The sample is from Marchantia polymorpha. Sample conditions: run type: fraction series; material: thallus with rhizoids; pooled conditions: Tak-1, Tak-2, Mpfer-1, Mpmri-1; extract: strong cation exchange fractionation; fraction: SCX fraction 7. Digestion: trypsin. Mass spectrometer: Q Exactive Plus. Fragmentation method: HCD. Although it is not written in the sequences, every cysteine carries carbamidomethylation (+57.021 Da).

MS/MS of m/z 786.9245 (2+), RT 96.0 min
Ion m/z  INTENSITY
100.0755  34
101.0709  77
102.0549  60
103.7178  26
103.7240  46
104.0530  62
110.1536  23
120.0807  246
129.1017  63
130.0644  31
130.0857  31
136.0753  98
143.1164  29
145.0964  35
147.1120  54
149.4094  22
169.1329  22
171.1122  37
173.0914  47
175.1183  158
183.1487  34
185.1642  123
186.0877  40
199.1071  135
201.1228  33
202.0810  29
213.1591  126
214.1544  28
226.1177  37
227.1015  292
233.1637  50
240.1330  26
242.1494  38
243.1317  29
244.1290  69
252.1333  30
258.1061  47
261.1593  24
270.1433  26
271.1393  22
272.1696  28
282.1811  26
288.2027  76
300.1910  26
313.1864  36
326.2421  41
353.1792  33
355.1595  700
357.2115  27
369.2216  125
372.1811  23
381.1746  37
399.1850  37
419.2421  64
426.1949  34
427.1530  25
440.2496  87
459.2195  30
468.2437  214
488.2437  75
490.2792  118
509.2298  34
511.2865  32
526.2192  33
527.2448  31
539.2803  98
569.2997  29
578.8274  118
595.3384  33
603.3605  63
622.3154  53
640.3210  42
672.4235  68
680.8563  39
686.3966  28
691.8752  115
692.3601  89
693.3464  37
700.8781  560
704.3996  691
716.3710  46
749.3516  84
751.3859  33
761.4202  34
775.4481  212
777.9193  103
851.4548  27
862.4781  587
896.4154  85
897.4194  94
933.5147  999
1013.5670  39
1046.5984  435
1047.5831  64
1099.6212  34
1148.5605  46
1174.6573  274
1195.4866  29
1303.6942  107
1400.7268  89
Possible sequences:
1. ATPEQIASATLAMLR | 0.99
PTMs: none
Calculated monoisotopic mass: 1571.8341 Da
Bond coverage: 12 of 14
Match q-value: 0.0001
Measured neutral mass: 1571.834 Da
Residues the ladder does not order: A1-T2, A9-T10
Peaks accounted for: 101.0709 = imm(Q), 102.0549 = imm(E), 104.0530 = imm(M), 145.0964 = a2, 171.1122 = internal-TP-CO, 173.0914 = b2, 175.1183 = y1, 199.1071 = internal-TP, 227.1015 = internal-PE, 242.1494 = a3, 252.1333 = b3-H2O, 258.1061 = internal-EQ, 270.1433 = b3, 288.2027 = y2, 313.1864 = internal-QIA, 355.1595 = internal-PEQ, 357.2115 = internal-ATLA, 381.1746 = b4-H2O, 399.1850 = b4, 419.2421 = y3, 468.2437 = internal-PEQI, 490.2792 = y4, 509.2298 = b5-H2O, 527.2448 = b5, 539.2803 = internal-PEQIA, 578.8274 = y11-H2O^2+, 603.3605 = y5, 622.3154 = b6-H2O, 640.3210 = b6, 686.3966 = y6-H2O, 691.8752 = y13-H2O^2+, 692.3601 = y13-NH3^2+, 693.3464 = b7-H2O, 700.8781 = y13^2+, 775.4481 = y7, 777.9193 = precursor-H2O^2+, 862.4781 = y8, 933.5147 = y9, 1046.5984 = y10, 1174.6573 = y11, 1303.6942 = y12